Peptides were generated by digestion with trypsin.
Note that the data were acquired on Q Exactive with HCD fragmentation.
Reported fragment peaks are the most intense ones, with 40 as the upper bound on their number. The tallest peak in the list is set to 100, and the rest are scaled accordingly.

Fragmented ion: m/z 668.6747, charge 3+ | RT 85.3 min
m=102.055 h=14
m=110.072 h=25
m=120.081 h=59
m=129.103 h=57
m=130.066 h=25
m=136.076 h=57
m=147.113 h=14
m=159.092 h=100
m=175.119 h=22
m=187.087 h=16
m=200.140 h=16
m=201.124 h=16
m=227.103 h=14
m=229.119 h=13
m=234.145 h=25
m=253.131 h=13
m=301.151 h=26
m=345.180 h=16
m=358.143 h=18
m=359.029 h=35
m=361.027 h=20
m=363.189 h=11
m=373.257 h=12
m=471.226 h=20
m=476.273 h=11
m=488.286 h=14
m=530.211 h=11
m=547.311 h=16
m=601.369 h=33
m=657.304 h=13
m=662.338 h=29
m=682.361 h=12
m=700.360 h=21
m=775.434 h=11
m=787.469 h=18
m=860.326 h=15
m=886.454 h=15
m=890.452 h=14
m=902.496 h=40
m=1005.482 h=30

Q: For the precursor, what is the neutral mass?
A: 2003.002 Da, found by subtracting 1.00728 from the m/z and multiplying the difference by 3.

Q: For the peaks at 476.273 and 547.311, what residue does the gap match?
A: The two peaks differ by 71.038; this matches alanine (A), residue mass 71.037.

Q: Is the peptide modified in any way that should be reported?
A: No, there is none to report.

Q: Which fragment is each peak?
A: 147.113 y1 +K | 234.145 y2 +S | 363.189 y3 +E | 476.273 y4 +L | 547.311 y5 +A | 662.338 y6 +D | 890.452 y8 +DL | 1005.482 y9 +D | 886.454 b7 | 129.103 y1-H2O | 345.180 y3-H2O | 682.361 b6-H2O | 358.143 internal-PEM | 471.226 internal-PEML | 657.304 internal-PEMLW | 102.055 E immonium | 159.092 W immonium

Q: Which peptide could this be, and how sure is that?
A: KTPEMLWLDDLDALESK 0.90

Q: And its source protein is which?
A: DNA topoisomerase 2 (Top2, P15348), residues 1159 to 1175.

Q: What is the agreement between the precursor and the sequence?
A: m/z (calc) = 668.6713; error = +5.0 ppm.

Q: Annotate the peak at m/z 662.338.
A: For m/z 662.338, the assignment is y6: the last 6 residues (DALESK), charge 1+.

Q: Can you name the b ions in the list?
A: b7.